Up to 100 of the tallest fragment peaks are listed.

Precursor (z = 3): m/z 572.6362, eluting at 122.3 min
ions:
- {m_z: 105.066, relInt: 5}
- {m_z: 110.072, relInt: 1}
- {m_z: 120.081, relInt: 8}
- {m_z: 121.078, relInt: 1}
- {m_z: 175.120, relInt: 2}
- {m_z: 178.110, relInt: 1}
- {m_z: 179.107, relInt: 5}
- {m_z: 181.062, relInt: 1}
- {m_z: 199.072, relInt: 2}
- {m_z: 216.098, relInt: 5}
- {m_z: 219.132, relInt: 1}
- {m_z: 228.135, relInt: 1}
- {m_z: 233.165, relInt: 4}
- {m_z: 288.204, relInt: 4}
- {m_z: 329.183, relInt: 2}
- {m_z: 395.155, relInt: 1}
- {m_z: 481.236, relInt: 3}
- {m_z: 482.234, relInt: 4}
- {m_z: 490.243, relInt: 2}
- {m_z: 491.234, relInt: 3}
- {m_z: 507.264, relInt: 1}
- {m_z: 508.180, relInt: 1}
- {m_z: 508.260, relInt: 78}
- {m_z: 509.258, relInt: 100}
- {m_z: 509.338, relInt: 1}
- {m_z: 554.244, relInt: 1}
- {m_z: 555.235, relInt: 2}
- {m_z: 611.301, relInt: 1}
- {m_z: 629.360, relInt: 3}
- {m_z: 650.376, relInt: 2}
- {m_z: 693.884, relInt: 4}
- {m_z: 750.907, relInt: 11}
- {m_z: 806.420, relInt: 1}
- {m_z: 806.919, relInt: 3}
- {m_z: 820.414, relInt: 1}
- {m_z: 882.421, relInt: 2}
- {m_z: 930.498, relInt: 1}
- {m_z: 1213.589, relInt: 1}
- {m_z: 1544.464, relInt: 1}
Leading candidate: SQNEITIRDELELR (90%)
Formula: C71H122N22O27
Calculated mass: 1714.8850 Da
Mass error: +1.0 ppm
Matched intensity: 13%
Backbone bonds with an ion: 6 of 13
Precursor neutral mass: 1714.887 Da
Residues the ladder does not order: S1-Q2, I5-I7, R8-E12
Peak assignments: 175.120 (y1); 288.204 (y2); 930.498 (y7); 629.360 (y10^2); 693.884 (y11^2); 750.907 (y12^2); 216.098 (b2); 806.420 (y13-NH3^2); 199.072 (b2-NH3); 555.235 (b5-NH3)

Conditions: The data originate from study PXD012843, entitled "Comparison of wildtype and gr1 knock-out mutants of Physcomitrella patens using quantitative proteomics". Biological source: Physcomitrium patens. Recorded for this sample: material: protonema; treatment: high light; time: 1 h; mixed genotypes: wild type background (plastid roGFP2 sensor line) and gr1 knockout. Proteins were digested with trypsin. The peptide ions were fragmented by HCD; the mass spectrometer was Q Exactive.